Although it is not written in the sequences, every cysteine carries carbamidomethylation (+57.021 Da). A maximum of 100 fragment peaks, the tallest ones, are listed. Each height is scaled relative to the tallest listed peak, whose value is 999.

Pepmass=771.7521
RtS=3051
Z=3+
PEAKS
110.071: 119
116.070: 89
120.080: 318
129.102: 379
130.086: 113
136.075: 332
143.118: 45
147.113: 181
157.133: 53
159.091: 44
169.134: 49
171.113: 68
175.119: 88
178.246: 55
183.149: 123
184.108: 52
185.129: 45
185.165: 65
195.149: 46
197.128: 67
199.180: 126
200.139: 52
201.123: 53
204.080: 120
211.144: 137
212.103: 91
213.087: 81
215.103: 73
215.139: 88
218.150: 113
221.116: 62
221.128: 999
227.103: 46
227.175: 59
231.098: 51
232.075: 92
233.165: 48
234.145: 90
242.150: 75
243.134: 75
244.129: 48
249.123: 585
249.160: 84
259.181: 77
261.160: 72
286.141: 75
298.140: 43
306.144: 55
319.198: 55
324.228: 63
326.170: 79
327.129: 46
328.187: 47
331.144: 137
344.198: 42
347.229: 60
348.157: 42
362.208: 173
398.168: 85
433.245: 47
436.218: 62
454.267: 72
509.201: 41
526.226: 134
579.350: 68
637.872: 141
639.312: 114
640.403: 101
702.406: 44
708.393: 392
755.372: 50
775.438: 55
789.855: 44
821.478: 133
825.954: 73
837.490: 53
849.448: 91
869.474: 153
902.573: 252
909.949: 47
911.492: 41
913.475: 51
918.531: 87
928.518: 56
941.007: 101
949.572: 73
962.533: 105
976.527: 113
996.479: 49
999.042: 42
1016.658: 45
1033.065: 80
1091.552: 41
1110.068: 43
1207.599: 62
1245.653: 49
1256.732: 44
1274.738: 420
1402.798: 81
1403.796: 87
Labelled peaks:
- 120.080: F immonium
- 129.102: y1-H2O
- 130.086: y1-NH3
- 136.075: Y immonium
- 147.113: y1
- 157.133: internal LA-CO
- 183.149: internal PL-CO
- 185.129: internal LA
- 201.123: internal LS
- 211.144: internal PL
- 213.087: internal E(me)S-H2O
- 215.103: internal AE(me)
- 221.128: a2
- 231.098: internal E(me)S
- 233.165: internal FL-CO
- 234.145: y2
- 244.129: internal DK
- 249.123: b2
- 261.160: internal FL
- 306.144: internal TFG
- 326.170: internal PLD
- 328.187: internal LAE(me)
- 344.198: b3-H2O
- 347.229: y3
- 362.208: b3
- 433.245: b4
- 454.267: internal PLDK
- 637.872: y11++
- 708.393: y6
- 775.438: y14++
- 821.478: y7
- 825.954: y15++
- 869.474: y16++
- 941.007: y17++
- 949.572: y8
- 976.527: y18++
- 1033.065: y19++
- 1256.732: y11-H2O
- 1274.738: y11
- 1402.798: y13
- 1403.796: y13 isotope
Call: TFLAE(me)STFGAPLDKLPTYLSK
Assignment confidence: very likely, 90%
PTMs: methylation on E5
Mass error: +1.8 ppm
Intensity explained: 60%
Order taken from the database: T1-F2, G9-A10, P11-D13, P16-Y18

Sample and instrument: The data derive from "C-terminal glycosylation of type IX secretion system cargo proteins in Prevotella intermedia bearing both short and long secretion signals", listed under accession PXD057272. organism=Prevotella intermedia ATCC 25611 = DSM 20706. Conditions of this sample: strain: ATCC 25611; medium: brain-heart infusion and tryptic soy broth with hemin, vitamin K and cysteine; time: 24 h growth. Proteins were subjected to digestion with trypsin. Note that the instrument was Orbitrap Fusion Lumos.